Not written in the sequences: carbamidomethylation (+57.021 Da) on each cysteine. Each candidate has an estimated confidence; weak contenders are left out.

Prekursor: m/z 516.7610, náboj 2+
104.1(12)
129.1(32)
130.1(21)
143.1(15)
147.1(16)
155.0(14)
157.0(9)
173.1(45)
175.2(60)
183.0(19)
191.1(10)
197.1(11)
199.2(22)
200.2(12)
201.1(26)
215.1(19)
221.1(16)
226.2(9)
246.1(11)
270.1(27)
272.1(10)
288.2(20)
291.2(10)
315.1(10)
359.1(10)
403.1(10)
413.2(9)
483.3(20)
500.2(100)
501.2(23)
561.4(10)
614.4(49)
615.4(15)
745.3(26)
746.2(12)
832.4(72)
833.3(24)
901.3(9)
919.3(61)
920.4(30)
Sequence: LSSMNPVER
ID confidence: 99%
Modifications: none
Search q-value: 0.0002
From protein: Transcriptional regulator MraZ (mraZ, P65435)
Protein positions: 63-71
Observed mass: 1031.507 Da
Order not fixed by the main ion series: V7-E8
Assignments:
104.1(12) (immonium M)
129.1(32) (?)
130.1(21) (?)
143.1(15) (?)
147.1(16) (?)
155.0(14) (?)
157.0(9) (y(1)-H2O)
173.1(45) (a(2))
175.2(60) (y(1))
183.0(19) (b(2)-H2O)
191.1(10) (?)
197.1(11) (?)
199.2(22) (?)
200.2(12) (?)
201.1(26) (b(2))
215.1(19) (?)
221.1(16) (?)
226.2(9) (?)
246.1(11) (?)
270.1(27) (b(3)-H2O)
272.1(10) (?)
288.2(20) (b(3))
291.2(10) (?)
315.1(10) (?)
359.1(10) (?)
403.1(10) (y(3))
413.2(9) (?)
483.3(20) (?)
500.2(100) (y(4))
501.2(23) (y(4) M+1)
561.4(10) (?)
614.4(49) (y(5))
615.4(15) (y(5) M+1)
745.3(26) (y(6))
746.2(12) (y(6) M+1)
832.4(72) (y(7))
833.3(24) (y(7) M+1)
901.3(9) (?)
919.3(61) (y(8))
920.4(30) (y(8) M+1)

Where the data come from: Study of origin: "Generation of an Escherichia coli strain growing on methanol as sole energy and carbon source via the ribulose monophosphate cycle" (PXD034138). Organism(s): Escherichia coli. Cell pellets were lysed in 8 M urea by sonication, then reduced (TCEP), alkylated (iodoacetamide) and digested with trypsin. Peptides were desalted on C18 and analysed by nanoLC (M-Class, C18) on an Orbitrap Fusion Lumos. Conditions of this sample: material: cells. The sample was digested using trypsin. Measured on Orbitrap Fusion Lumos. The fragment scans are low resolution (about ±0.5 m/z).